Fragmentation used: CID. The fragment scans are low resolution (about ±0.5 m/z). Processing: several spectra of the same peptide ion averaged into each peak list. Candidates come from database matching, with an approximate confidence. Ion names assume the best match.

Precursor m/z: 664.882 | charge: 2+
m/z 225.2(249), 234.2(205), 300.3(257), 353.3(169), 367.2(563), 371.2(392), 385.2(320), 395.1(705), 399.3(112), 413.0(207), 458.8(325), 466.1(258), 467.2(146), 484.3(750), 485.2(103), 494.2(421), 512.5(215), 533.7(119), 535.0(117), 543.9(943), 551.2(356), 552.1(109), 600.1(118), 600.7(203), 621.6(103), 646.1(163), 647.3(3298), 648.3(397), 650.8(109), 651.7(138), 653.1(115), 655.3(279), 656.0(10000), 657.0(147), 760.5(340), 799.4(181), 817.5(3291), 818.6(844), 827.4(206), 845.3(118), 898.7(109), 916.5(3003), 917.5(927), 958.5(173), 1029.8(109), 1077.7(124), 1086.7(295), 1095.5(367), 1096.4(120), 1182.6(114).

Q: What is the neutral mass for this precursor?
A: A neutral mass of 1327.749 Da follows from (m/z − 1.00728) × 2.

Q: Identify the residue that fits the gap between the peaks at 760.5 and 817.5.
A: The gap comes to 57.0. The residue that fits is glycine (G), residue mass 57.0.

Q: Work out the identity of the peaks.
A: 225.2 (b(2)-H2O) | 234.2 (y(2)) | 300.3 (b(3)) | 371.2 (y(3)) | 385.2 (a(4)) | 395.1 (b(4)-H2O) | 458.8 (y(8)²⁺) | 494.2 (b(5)-H2O) | 512.5 (b(5)) | 543.9 (y(10)²⁺) | 551.2 (b(6)-H2O) | 552.1 (b(6)-H2O isotope) | 600.7 (y(11)²⁺) | 647.3 (y(5)) | 648.3 (y(5) isotope) | 656.0 (prec-H2O²⁺) | 760.5 (y(6)) | 817.5 (y(7)) | 818.6 (y(7) isotope) | 827.4 (b(8)-H2O) | 916.5 (y(8)) | 917.5 (y(8) isotope) | 1086.7 (y(10)) | 1095.5 (b(10)) | 1096.4 (b(10) isotope)

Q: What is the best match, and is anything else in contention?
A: ELGIVGLYLHSK
Posterior probability: 0.99

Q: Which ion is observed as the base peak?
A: The peak at m/z 656.0 is the ion prec-H2O²⁺, which here means the whole peptide after loss of water.

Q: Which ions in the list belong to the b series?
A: b3, b5 and b10.